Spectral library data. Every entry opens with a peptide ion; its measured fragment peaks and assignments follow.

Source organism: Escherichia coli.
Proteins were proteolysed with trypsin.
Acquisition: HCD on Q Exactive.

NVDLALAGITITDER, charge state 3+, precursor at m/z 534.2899
103.75 19
110.07 22
116.07 18
120.08 29
127.09 85
128.73 20
133.42 18
141.10 121
143.12 119
157.13 44 internal-LA-CO
169.10 103
175.12 280 y1
185.13 101 internal-LA
186.12 573 a2
187.14 420 internal-IT-CO
197.09 23 b2-NH3
197.23 18
201.12 139 internal-DL-CO
214.12 205 b2
215.14 41 internal-IT
220.88 21
221.92 102
227.53 19
229.12 217 internal-DL
229.14 29
242.15 25 internal-LAG
243.11 20
254.15 28
286.15 26 y2-H2O
287.13 28 y2-NH3
300.15 258 internal-DLA
304.03 43
304.16 999 y2
329.15 126 b3
367.24 24
381.21 27
419.19 43 y3
425.21 20 b4-NH3
484.28 35
503.21 37 y4-NH3
513.27 160 b5
520.24 541 y4
624.30 24
626.35 97 b6
633.32 341 y5
690.34 29
734.37 721 y6
737.39 34 b8-NH3
754.41 47 b8
755.42 21
847.46 30 y7
886.47 26 y8-H2O
887.47 27 y8-H2O M+1
904.48 217 y8
975.50 114 y9
1088.60 23 y10
1089.86 18
1585.85 29
Reliability: 0.99

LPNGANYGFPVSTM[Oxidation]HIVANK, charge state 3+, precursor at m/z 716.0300
103.05 249
110.07 88 imm H
117.08 52
120.08 999 imm F
121.08 77
129.10 349 y1-H2O
130.09 67 y1-NH3
131.05 276
131.10 210
136.08 258 imm Y
147.11 218 y1
149.06 827
149.11 211
169.13 331
175.09 52
183.15 197 a2
197.13 95
212.10 173
226.12 67
249.12 489
261.15 92 y2
304.02 174
332.19 252 y3
340.16 82 internal-PNGA
399.16 92
431.26 95 y4
454.20 66 internal-PNGAN
535.25 231
567.29 89 b6
607.32 53
681.40 76 y6
779.40 85
787.38 146 b8
804.34 60
807.42 177
821.35 59
828.42 61
865.49 55 y8-CH4SO
879.48 53
900.91 67
907.47 62
917.42 82 b9-NH3
918.43 135
929.48 56 y8
934.44 163 b9
936.94 68
950.44 55
952.52 167 y9-CH4SO
963.44 60
1009.49 61
1016.51 92 y9
1017.52 192
1018.50 56
1055.54 271
1056.52 147
1069.50 330
1071.51 52
1093.46 146
1129.56 52
1148.65 69
1149.65 160
1183.58 56
1212.63 169 y11
1213.64 203 y11 M+1
Reliability: 0.99